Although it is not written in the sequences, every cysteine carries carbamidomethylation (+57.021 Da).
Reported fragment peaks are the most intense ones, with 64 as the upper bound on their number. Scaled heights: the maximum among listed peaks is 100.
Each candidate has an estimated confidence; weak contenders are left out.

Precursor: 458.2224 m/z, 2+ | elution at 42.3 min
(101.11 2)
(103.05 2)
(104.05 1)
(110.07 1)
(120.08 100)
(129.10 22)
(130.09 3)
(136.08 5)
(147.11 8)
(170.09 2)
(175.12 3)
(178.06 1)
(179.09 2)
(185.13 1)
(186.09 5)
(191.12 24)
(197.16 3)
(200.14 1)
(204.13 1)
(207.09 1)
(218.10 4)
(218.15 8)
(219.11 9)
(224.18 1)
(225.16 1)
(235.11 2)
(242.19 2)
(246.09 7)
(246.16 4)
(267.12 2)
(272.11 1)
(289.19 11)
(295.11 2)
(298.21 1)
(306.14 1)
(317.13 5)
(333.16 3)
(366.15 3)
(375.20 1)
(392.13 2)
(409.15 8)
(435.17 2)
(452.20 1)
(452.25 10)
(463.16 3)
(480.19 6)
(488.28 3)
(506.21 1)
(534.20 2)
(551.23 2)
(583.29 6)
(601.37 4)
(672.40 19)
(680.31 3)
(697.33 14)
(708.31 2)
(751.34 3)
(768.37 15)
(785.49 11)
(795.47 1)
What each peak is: 147.11: y1 | 218.15: y2 | 289.19: y3 | 452.25: y4 | 583.29: y5 | 697.33: y6 | 768.37: y7 | 219.11: b2 | 333.16: b3 | 129.10: y1-H2O | 130.09: y1-NH3 | 200.14: y2-H2O | 680.31: y6-NH3 | 751.34: y7-NH3 | 191.12: a2 | 186.09: internal AN | 218.10: internal NM-CO | 235.11: internal YA | 246.09: internal NM | 267.12: internal MY-CO | 295.11: internal MY | 306.14: internal YAA | 317.13: internal ANM | 366.15: internal MYA | 409.15: internal NMY | 480.19: internal ANMY | 101.11: K immonium | 104.05: M immonium | 120.08: F immonium | 136.08: Y immonium
Peptide call: FANMYAAK
Assignment confidence: 0.99
Other contenders: none found
Modified residues: none
Chemical formula: C42H62N10O11S
Monoisotopic mass: 914.4320 Da
Mass error: -1.9 ppm
Matched intensity: 78%
Neutral mass: 914.430 Da
Another precursor seems to contribute: KLALLEAR, charge 2, m/z 457.29; its peaks: 175.12: y1 | 242.19: b2 | 246.16: y2 | 375.20: y3 | 488.28: y4 | 601.37: y5 | 672.40: y6 | 785.49: y7

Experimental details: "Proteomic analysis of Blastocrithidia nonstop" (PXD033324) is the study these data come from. Experimental condition: organism: Blastocrithidia nonstop; strain: p57; material: cells; extract: tryptic peptides (FASP). Peptides were produced with trypsin as the protease. The spectra come from LTQ Orbitrap Elite, and fragmentation was by HCD.